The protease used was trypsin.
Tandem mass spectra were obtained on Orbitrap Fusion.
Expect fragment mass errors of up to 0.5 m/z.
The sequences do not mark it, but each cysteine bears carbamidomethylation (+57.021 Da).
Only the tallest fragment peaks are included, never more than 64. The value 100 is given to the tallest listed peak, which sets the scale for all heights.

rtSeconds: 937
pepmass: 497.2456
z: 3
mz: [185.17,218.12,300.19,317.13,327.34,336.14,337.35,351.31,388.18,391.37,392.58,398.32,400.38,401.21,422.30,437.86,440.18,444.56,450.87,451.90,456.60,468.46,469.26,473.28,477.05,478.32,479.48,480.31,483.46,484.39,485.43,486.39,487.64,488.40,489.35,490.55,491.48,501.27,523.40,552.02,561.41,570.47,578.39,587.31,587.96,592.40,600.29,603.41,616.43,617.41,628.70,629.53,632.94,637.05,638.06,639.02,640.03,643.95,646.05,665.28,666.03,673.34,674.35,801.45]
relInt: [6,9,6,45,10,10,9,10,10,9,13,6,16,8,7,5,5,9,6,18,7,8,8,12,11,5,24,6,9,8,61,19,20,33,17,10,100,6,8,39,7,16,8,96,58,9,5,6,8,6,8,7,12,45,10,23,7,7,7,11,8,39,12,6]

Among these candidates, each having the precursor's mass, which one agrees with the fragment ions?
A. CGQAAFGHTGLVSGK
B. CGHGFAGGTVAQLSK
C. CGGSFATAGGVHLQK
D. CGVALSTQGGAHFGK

D fits best. Ion types: b and y; matched: 6 for A, 4 for B, 6 for C and 19 for D.

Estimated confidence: confident
Fragment assignments: {"218.12": "b2", "317.13": "b3", "336.14": "b7-H2O^2", "351.31": "y3", "388.18": "b4", "400.38": "b8-H2O^2", "451.90": "y9^2", "473.28": "a5", "488.40": "y4", "491.48": "precursor-H2O^3", "501.27": "b5", "552.02": "y11^2", "570.47": "b12^2", "587.31": "y12^2", "616.43": "y6", "637.05": "y13^2", "643.95": "b13^2", "665.28": "y14^2", "673.34": "y7", "674.35": "y7 13C", "801.45": "y8"}